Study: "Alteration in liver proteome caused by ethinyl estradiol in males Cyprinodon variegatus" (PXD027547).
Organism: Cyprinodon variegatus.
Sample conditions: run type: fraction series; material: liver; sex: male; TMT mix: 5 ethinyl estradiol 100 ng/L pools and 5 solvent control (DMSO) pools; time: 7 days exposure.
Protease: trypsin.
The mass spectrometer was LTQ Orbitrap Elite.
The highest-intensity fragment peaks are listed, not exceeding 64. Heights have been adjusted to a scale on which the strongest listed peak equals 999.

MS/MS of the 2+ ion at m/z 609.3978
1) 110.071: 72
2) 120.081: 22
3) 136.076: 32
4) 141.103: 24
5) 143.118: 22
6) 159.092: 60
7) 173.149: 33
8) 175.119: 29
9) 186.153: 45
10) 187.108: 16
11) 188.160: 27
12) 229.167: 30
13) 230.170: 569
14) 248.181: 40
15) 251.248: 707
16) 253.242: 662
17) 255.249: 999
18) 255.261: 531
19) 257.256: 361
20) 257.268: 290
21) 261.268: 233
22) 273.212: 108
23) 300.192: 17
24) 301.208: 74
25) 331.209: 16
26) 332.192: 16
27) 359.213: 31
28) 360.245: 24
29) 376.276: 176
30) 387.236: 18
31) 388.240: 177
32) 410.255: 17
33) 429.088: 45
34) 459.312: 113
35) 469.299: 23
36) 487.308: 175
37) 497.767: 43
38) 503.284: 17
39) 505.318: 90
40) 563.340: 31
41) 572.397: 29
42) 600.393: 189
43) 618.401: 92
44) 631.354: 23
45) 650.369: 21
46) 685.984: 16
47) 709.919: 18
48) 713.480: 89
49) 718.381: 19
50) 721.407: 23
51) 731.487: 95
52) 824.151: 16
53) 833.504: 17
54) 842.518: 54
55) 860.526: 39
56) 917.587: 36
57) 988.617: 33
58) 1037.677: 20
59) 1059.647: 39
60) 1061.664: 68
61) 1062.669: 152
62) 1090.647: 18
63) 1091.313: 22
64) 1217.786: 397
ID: (tmt)-ASVLLEK(tmt), very high
Mods: a TMT 6/10/11-plex tag on the N-terminus and a TMT 6/10/11-plex tag on K7; Formula: C50[13C]8H102N10[15N]2O15; Calculated mass: 1216.7797 Da; Error: +1.1 ppm; Matched intensity: 34%; Bond coverage: 6 of 6; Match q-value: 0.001; Protein: Threonine synthase like 1 (A0A3Q2CPL6); Protein positions: 301-307; Protein's organism: Cyprinodon variegatus; Observed mass: 1216.781 Da; Residues the ladder does not order: none
Assigned peaks: whole tag 230.170, a1 273.212, int. SVL 300.192, b1 301.208, a2 360.245, y1 376.276, b2 388.240, a3 459.312, b3-H2O 469.299, b3 487.308, y2 505.318, a4 572.397, b4 600.393, y3 618.401, b5 713.480, y4 731.487, b6 842.518, y6 917.587, prec 1217.786